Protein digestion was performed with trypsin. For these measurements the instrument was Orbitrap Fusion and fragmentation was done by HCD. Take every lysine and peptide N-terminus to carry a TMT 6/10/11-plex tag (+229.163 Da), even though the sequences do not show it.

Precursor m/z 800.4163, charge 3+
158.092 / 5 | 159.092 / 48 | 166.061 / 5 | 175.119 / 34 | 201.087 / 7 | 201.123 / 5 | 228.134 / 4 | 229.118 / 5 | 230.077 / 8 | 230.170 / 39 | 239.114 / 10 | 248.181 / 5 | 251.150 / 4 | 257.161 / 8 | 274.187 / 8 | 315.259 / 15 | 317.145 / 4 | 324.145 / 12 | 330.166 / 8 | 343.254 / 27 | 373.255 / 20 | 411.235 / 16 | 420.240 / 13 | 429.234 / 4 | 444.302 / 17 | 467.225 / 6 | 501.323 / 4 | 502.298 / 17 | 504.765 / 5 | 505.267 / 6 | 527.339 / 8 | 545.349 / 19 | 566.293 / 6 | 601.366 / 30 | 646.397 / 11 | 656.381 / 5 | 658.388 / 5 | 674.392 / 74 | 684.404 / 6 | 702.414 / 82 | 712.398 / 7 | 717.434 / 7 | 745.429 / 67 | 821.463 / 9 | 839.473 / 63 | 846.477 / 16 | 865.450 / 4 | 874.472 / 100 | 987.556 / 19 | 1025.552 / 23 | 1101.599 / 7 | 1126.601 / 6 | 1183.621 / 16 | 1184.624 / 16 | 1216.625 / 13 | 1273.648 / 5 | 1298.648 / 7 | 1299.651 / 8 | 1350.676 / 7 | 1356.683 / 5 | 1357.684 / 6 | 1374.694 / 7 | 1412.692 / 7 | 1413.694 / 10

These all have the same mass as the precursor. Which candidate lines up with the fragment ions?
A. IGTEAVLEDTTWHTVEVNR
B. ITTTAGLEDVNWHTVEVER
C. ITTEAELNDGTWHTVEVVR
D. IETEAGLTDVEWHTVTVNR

Select C (ITTEAELNDGTWHTVEVVR).

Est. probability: 0.99
Ion assignments: 158.092 (y(1)-NH3); 159.092 (immonium W); 175.119 (y(1)); 201.087 (internal EA); 201.123 (internal TV); 228.134 (internal LN); 229.118 (internal VE); 230.077 (internal ND); 230.170 (tag ion); 239.114 (internal HT); 257.161 (y(2)-NH3); 274.187 (y(2)); 315.259 (a(1)); 324.145 (internal WH); 330.166 (internal TVE); 343.254 (b(1)); 373.255 (y(3)); 411.235 (y(7)-H2O(2+)); 420.240 (y(7)(2+)); 429.234 (internal TVEV); 444.302 (b(2)); 467.225 (internal HTVE); 502.298 (y(4)); 504.765 (y(8)-NH3(2+)); 505.267 (y(8)-NH3(2+) iso1); 527.339 (b(3)-H2O); 545.349 (b(3)); 601.366 (y(5)); 646.397 (a(4)); 656.381 (b(4)-H2O); 674.392 (b(4)); 684.404 (y(6)-H2O); 702.414 (y(6)); 717.434 (a(5)); 745.429 (b(5)); 821.463 (y(7)-H2O); 839.473 (y(7)); 846.477 (a(6)); 874.472 (b(6)); 987.556 (b(7)); 1025.552 (y(8)); 1101.599 (b(8)); 1126.601 (y(9)); 1183.621 (y(10)); 1184.624 (y(10) iso1); 1216.625 (b(9)); 1273.648 (b(10)); 1298.648 (y(11)); 1299.651 (y(11) iso1); 1356.683 (b(11)-H2O); 1357.684 (b(11)-H2O iso1); 1374.694 (b(11)); 1412.692 (y(12)); 1413.694 (y(12) iso1)